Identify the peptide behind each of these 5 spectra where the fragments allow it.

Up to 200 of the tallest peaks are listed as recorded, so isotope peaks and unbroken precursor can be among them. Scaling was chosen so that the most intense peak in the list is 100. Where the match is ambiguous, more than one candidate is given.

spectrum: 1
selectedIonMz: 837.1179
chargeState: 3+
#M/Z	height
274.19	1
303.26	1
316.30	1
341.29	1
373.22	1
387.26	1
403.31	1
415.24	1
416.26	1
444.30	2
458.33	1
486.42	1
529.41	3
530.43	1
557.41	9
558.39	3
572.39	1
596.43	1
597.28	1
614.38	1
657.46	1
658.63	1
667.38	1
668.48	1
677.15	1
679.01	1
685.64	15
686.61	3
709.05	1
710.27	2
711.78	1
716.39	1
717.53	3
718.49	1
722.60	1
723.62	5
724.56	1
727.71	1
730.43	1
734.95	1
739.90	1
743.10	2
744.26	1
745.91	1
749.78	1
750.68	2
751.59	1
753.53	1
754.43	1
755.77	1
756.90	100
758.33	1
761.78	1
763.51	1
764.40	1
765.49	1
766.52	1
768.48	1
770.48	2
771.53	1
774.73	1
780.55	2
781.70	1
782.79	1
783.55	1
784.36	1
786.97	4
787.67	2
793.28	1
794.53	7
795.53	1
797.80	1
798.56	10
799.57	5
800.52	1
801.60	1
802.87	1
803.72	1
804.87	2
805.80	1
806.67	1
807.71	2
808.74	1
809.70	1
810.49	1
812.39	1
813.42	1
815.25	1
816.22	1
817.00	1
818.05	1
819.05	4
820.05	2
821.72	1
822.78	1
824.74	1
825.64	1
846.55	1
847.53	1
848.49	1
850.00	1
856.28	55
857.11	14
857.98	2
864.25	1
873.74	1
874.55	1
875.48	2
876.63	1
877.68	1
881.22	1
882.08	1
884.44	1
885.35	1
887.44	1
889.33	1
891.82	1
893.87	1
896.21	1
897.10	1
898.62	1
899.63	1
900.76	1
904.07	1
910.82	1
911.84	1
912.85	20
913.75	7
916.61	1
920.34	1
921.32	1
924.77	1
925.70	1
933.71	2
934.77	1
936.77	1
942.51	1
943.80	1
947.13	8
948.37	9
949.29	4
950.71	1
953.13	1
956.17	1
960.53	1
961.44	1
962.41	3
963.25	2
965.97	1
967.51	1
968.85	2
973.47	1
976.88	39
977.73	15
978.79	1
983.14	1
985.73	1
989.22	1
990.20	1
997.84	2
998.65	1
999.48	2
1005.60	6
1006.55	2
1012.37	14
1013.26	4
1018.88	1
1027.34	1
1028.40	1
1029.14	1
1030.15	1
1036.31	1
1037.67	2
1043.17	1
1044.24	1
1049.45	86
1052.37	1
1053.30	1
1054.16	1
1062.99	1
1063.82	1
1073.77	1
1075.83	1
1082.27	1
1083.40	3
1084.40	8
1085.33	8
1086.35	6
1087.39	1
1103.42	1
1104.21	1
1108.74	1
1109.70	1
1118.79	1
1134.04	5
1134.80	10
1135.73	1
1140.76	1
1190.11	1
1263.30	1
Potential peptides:
  AGLPFAGALPEDPVLSSVRLDEVR at M+1 (0.99)
Molecular formula: C112H182N30O35
Calculated monoisotopic mass: 2507.3384 Da
Intensity explained: 45%
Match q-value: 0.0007
Neutral mass: 2508.332 Da (M+1 peak)
Residues the ladder does not order: A1-G2, P4-F5, E11-R24
Fragment matches:
a6: 529.41
b6: 557.41
b6+i: 558.39
y12²⁺ or b8: 685.64
y21³⁺: 756.90
y22³⁺: 794.53
b9: 798.56
b9+i: 799.57
y14²⁺: 807.71
y15²⁺: 856.28
y16²⁺: 912.85
y17²⁺: 948.37
y18²⁺: 976.88
y19²⁺: 1012.37
y21²⁺: 1134.04

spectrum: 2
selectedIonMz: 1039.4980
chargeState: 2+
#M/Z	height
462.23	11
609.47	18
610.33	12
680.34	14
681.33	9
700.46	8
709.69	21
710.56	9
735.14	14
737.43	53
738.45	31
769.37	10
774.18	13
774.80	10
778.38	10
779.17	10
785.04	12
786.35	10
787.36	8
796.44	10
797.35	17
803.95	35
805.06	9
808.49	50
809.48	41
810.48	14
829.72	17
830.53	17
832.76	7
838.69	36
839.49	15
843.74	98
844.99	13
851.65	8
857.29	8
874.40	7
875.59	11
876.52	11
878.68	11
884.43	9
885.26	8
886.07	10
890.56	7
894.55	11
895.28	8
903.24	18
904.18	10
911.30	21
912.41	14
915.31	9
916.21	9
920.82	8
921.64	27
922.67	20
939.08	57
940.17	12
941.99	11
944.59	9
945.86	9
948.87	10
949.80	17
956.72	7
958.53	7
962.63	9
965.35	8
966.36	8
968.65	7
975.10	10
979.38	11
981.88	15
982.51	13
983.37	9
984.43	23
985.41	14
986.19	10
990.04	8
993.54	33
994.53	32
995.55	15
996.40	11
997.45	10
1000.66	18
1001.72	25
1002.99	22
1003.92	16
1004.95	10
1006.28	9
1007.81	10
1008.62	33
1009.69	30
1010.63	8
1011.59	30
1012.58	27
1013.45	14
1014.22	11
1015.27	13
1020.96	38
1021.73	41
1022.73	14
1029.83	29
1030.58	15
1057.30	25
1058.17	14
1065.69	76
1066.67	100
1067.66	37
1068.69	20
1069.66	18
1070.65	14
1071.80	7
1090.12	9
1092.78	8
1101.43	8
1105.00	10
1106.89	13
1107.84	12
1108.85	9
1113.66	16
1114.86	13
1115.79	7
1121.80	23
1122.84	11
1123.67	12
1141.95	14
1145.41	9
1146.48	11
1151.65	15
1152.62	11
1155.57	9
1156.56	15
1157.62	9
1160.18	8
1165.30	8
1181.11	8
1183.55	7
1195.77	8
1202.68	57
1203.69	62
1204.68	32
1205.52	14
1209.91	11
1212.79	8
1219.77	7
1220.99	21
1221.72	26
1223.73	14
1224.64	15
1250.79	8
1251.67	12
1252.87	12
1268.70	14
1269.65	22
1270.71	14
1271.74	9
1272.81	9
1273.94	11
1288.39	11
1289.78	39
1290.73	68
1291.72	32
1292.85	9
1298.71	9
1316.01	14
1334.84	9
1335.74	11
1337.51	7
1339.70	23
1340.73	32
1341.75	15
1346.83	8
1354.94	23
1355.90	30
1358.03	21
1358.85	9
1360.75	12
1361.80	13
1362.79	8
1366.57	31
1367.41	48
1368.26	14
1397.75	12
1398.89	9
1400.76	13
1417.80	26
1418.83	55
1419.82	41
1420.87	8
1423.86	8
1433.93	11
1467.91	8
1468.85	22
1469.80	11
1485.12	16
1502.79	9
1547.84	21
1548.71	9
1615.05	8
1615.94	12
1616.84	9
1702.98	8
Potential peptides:
  SLAEEEGASHGSLAGAFSSLR at M+2 (0.99)
Molecular formula: C87H138N26O33
Calculated monoisotopic mass: 2074.9920 Da
Intensity explained: 19%
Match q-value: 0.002
Neutral mass: 2076.981 Da (M+2 peak)
Residues the ladder does not order: S1-E4, S18-R21
Fragment matches:
y4: 462.23
y5: 609.47
y6: 680.34
y15-H2O²⁺: 700.46
y7: 737.43
y7+i: 738.45
b8-H2O: 769.37
b8: 787.36
y8: 808.49
y17²⁺: 838.69
b9: 874.40
y9: 921.64
y9+i: 922.67
y10: 1008.62
b10: 1011.59
prec-H2O²⁺: 1029.83
y11: 1065.69
b12: 1155.57
y12: 1202.68
b13: 1268.70
y13: 1289.78
b14: 1339.70
y14: 1360.75
y15-NH3: 1400.76
y15: 1417.80

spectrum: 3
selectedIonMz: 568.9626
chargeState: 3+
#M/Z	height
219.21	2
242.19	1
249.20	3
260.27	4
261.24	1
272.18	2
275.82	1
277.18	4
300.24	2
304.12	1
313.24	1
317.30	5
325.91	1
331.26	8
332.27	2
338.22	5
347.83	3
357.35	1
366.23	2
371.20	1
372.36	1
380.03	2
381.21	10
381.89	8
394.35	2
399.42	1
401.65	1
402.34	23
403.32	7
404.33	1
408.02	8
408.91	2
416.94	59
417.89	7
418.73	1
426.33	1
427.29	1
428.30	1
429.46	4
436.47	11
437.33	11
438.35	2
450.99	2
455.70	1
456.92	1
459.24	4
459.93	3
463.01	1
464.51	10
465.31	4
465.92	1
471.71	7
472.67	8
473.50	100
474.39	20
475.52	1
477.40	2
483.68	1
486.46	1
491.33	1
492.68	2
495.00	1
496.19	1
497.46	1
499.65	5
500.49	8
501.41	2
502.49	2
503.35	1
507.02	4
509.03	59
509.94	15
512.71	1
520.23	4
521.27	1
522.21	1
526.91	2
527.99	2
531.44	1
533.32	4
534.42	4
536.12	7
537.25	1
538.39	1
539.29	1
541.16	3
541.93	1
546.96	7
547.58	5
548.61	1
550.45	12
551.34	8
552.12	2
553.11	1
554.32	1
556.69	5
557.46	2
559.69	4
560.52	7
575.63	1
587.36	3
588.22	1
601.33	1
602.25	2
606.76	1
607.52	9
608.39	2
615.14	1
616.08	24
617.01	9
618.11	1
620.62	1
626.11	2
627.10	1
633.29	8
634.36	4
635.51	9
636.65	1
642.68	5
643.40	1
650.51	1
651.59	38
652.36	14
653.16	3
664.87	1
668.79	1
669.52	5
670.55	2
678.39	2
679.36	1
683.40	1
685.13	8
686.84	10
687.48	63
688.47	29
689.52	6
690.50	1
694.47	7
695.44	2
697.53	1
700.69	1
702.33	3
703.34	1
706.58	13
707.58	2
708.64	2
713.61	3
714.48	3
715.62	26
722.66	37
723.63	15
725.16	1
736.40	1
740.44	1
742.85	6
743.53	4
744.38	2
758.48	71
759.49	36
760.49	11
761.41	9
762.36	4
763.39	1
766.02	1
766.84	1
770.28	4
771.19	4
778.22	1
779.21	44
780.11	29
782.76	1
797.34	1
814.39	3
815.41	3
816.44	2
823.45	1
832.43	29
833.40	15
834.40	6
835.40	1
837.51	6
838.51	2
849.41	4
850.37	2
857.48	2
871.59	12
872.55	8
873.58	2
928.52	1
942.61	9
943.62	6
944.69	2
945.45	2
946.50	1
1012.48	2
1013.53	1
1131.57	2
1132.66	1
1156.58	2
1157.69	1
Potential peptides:
  QC[+57.0215]SSGLQAIADVAAAIK at M+2 (0.99)
Molecular formula: C71H123N21O25S
Calculated monoisotopic mass: 1701.8720 Da
Intensity explained: 57%
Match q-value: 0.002
Neutral mass: 1703.866 Da (M+2 peak)
Residues the ladder does not order: Q1-G5
Fragment matches:
y2: 260.27
y3: 331.26
b7²⁺: 381.21
y4: 402.34
y4+i: 403.32
b8²⁺: 416.94
y9²⁺: 436.47
b9-H2O²⁺: 464.51
b9²⁺ or y5: 473.50
b10²⁺: 509.03
b5: 520.23
b5+i: 521.27
b12²⁺: 616.08
b6: 633.29
b6+i: 634.36
b13²⁺: 651.59
b14²⁺: 686.84
y7: 687.48
y7+i: 688.47
b15²⁺: 722.66
y8: 758.48
y8+i: 759.49
b16²⁺: 779.21
b8-H2O: 814.39
b8: 832.43
b8+i: 833.40
y9: 871.59
y9+i: 872.55
y10: 942.61
y10+i: 943.62
b9: 945.45
b9+i: 946.50
b11: 1131.57
b11+i: 1132.66

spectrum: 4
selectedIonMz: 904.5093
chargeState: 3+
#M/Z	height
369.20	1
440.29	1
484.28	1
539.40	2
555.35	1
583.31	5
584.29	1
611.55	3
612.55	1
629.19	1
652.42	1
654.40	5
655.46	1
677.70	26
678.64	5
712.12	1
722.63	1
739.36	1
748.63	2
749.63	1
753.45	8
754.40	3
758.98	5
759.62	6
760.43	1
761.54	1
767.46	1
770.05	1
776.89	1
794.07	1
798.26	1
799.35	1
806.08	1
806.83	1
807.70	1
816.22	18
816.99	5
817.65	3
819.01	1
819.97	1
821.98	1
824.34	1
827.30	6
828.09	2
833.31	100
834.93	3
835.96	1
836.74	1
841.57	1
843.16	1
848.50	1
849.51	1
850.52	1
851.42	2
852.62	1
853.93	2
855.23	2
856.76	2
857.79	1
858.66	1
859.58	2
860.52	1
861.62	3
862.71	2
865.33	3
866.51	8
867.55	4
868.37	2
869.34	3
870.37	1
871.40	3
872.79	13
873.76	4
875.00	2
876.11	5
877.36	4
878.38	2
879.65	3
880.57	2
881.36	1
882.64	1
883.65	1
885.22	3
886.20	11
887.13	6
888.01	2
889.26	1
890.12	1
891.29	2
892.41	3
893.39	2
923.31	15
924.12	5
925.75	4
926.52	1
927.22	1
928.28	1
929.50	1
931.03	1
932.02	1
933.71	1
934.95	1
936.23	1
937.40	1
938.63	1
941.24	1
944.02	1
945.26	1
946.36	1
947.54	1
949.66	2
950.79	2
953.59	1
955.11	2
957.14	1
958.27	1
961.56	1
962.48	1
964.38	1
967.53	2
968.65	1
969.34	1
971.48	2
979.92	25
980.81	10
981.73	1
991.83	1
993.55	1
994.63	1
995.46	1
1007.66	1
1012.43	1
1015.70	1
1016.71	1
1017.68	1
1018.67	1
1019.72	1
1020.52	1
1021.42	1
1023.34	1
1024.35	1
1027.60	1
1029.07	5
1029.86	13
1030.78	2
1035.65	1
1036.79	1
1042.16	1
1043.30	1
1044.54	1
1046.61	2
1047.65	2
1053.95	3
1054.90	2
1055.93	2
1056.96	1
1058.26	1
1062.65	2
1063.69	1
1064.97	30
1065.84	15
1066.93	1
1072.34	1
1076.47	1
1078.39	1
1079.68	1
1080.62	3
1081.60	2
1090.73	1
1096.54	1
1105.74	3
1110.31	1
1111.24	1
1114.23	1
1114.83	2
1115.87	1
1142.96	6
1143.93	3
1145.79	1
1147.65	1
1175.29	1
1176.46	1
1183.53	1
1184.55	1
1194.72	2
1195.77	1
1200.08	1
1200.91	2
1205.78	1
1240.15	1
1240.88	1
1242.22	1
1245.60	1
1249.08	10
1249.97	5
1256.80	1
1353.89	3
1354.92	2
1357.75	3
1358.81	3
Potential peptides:
  VDPDGVAVITLNYPPLNALHPLLLR at M+1 (0.90)
Molecular formula: C126H204N32O34
Calculated monoisotopic mass: 2709.5218 Da
Intensity explained: 49%
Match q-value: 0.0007
Neutral mass: 2710.506 Da (M+1 peak)
Residues the ladder does not order: V1-D2, P3-V6, P14-L16, N17-A18, L19-H20, P21-R25
Fragment matches:
b6: 583.31
b6+i: 584.29
y5: 611.55
y5+i: 612.55
b7: 654.40
b7+i: 655.46
y12²⁺: 677.70
b8: 753.45
b8+i: 754.40
y13²⁺: 758.98
y14²⁺: 816.22
b16²⁺: 833.31
y7: 861.62
y7+i: 862.71
b9: 866.51
b9+i: 867.55
y15²⁺: 872.79
y16²⁺: 923.31
b10: 967.53
b10+i: 968.65
y17²⁺: 979.92
b11-H2O: 1062.65
b11-H2O+i: 1063.69
y19²⁺: 1064.97
b11: 1080.62
y23²⁺: 1249.08
y12: 1353.89
y12+i: 1354.92
b13: 1357.75
b13+i: 1358.81

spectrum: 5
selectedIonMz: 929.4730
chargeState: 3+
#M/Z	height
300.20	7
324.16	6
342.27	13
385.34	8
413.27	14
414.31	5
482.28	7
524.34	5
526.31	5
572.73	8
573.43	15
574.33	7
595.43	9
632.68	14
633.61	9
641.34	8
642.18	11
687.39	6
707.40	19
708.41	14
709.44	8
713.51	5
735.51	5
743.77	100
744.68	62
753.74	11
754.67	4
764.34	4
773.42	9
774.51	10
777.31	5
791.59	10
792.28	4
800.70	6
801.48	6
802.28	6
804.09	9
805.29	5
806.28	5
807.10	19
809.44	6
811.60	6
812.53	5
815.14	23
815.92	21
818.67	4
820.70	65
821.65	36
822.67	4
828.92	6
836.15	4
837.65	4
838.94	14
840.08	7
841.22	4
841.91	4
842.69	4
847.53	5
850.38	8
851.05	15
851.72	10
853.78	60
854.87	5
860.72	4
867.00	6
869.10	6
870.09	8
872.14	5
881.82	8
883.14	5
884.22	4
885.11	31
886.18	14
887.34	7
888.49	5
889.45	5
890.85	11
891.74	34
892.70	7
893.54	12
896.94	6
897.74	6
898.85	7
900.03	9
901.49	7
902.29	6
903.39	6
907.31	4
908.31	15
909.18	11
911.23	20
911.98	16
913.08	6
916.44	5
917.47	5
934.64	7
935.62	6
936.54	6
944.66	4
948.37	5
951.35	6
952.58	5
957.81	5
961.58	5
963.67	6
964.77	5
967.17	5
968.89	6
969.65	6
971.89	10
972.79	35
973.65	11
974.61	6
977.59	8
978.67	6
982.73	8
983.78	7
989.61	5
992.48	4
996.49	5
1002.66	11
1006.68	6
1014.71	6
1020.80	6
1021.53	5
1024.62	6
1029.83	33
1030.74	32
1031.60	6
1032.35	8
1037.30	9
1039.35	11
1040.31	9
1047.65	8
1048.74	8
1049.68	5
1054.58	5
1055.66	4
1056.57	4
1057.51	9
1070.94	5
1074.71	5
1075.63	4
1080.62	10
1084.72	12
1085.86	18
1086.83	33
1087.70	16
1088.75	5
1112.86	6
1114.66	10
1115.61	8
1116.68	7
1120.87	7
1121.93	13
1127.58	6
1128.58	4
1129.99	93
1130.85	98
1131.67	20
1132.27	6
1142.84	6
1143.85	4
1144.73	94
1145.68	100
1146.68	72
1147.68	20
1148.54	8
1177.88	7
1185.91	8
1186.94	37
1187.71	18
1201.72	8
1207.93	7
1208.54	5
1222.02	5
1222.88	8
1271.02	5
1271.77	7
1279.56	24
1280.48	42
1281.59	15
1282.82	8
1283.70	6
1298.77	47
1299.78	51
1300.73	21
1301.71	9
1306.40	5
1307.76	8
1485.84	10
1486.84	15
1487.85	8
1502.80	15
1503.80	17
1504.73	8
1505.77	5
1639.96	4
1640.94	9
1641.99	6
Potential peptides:
  ILDAISIDKDVDGFHPLN[+0.9840]IGC[+57.0215]LAMR at M+2 (0.55)
  ILDAISIDKDVDGFHPLNIGC[+57.0215]LAMR at M+3 (0.30)
Neutral mass: 2785.397 Da (M+2 peak)
Fragment matches (best match):
b3: 342.27
b4: 413.27
b5: 526.31
y10²⁺: 573.43
b6-H2O: 595.43
y6: 707.40
y13²⁺: 743.77
y21³⁺: 791.59
b15²⁺ or y7: 820.70
y15²⁺: 851.05
y23³⁺: 853.78
b9: 969.65
y17²⁺: 972.79
y18²⁺: 1029.83
b10: 1084.72
y19²⁺: 1086.83
y20²⁺: 1129.99
y10: 1145.68
y10+i: 1146.68
y21²⁺: 1186.94
y23²⁺: 1279.56
b12: 1298.77
y13: 1486.84
y13+i: 1487.85
b14: 1502.80
b14+i: 1503.80
b15: 1639.96

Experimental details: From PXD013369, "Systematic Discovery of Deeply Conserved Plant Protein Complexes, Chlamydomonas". Sample: Chlamydomonas reinhardtii. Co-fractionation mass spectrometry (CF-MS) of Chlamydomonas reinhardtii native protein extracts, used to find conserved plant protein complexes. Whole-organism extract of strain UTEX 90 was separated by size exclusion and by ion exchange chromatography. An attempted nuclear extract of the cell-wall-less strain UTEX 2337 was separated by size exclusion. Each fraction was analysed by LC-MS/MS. Sample details: run type: fraction series; strain: UTEX 2337 (cell wall-less); material: whole cells; extract: nuclear extract (CelLytic PN kit); method: size exclusion fractionation (BioSep-SEC-s4000), Orbitrap Fusion; fraction: 34. Proteins were cut into peptides with trypsin. Fragment masses are of low resolution, good to about 0.5 m/z.